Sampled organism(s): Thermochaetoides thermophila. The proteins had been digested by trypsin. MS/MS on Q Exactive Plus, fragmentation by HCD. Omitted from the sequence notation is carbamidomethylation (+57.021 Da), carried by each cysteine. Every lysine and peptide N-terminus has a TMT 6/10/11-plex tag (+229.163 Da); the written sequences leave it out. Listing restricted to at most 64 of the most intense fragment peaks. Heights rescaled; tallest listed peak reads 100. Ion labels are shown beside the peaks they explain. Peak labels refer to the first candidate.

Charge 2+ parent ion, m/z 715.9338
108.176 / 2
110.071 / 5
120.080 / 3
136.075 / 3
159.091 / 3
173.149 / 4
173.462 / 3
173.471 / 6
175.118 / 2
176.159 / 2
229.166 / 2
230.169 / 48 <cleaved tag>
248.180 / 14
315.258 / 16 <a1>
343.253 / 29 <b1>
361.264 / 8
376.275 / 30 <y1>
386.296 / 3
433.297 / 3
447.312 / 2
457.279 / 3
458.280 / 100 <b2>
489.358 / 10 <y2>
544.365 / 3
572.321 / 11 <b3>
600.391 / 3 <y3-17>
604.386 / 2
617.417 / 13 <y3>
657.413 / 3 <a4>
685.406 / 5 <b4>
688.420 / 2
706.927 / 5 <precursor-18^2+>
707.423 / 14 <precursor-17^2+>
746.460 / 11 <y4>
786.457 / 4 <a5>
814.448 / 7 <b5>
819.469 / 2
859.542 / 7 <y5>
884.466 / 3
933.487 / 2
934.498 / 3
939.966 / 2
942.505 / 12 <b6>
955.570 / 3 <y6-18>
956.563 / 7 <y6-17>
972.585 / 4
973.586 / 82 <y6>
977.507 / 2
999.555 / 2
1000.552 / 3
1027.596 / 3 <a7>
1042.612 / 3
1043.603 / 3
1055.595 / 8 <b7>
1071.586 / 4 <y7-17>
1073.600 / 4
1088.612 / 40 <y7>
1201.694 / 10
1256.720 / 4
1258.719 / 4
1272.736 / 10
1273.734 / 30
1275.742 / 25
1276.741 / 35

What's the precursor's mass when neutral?
With 1.00728 as the proton mass, (m/z − 1.00728) × 2 = 1429.853 Da.

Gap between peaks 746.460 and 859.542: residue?
Peak-to-peak difference 113.082; matches leucine or isoleucine (L/I), residue mass 113.084.

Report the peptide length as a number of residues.
Peptide length = 8 residues.

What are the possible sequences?
IN[Deamidated]NIEQIK (0.99)

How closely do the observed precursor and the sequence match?
m/z (calc) = 715.9346; error = -1.1 ppm.

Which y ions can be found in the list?
y1, y2, y3, y4, y5, y6 and y7.

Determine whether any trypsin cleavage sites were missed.
It has none.

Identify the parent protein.
Methylthioribulose-1-phosphate dehydratase (MDE1, G0SDZ8, Chaetomium thermophilum), residues 148 to 155.